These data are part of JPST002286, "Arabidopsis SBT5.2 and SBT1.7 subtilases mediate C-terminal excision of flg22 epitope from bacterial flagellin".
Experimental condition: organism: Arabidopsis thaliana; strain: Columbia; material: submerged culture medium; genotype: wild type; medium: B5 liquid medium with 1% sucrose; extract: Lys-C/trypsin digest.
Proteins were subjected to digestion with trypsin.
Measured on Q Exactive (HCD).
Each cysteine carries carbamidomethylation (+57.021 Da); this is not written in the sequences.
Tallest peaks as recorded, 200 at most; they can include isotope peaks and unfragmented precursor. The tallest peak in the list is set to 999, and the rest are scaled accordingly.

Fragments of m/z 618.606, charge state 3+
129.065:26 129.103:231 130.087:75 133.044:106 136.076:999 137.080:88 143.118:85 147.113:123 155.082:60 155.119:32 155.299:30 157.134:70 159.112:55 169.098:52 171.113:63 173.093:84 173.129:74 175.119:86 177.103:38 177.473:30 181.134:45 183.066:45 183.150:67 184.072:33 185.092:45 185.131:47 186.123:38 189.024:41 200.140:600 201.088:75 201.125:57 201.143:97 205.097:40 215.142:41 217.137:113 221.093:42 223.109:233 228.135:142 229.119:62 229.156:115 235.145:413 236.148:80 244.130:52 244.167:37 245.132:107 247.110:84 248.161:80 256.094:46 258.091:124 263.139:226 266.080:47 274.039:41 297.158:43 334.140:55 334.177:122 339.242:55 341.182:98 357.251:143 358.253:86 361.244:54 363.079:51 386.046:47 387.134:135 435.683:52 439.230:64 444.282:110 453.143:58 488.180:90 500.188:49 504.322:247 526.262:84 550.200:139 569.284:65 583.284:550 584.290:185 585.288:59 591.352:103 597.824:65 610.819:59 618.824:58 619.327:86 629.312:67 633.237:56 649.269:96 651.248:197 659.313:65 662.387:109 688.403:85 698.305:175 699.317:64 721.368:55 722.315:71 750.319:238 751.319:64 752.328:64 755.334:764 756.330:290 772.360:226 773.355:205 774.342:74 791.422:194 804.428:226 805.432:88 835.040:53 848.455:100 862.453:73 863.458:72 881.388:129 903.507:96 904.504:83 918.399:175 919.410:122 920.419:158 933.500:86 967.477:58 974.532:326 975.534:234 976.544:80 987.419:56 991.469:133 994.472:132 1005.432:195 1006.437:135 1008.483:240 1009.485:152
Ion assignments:
| m/z | ion |
|---|---|
| 175.12 | y1 +R |
| 439.23 | y3 +YT |
| 526.26 | y4 +S |
| 583.28 | y5 +G |
| 698.31 | y6 +D |
| 755.33 | y7 +G |
| 918.40 | y8 +Y |
| 1005.43 | y9 +S |
| 488.18 | b4 |
| 651.25 | b5 +Y |
| 750.32 | b6 +V |
| 987.42 | y9-H2O |
| 633.24 | b5-H2O |
| 171.11 | a2 |
| 722.32 | a6 |
| 387.13 | internal PCE |
| 453.14 | internal CEY |
| 550.20 | internal PCEY |
| 649.27 | internal PCEYV |
| 133.04 | imm(C(cam)) |
| 136.08 | imm(Y) |
| 137.08 | imm(Y) 13C |
| 584.29 | y5 13C |
| 585.29 | y5 13C2 |
| 751.32 | b6 13C |
| 1006.44 | y9 13C |
Leading candidate: TPCEYVVSYGDGSYTR
Estimated confidence: 0.99
Competing matches: -
Mods: only the fixed ones | Calculated monoisotopic mass: 1852.7938 Da | Share of listed intensity explained: 33% | Bonds covered: 11 of 15 | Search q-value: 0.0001 | Precursor neutral mass: 1852.796 Da | Stretches of unproven order: T1-E4, Y14-T15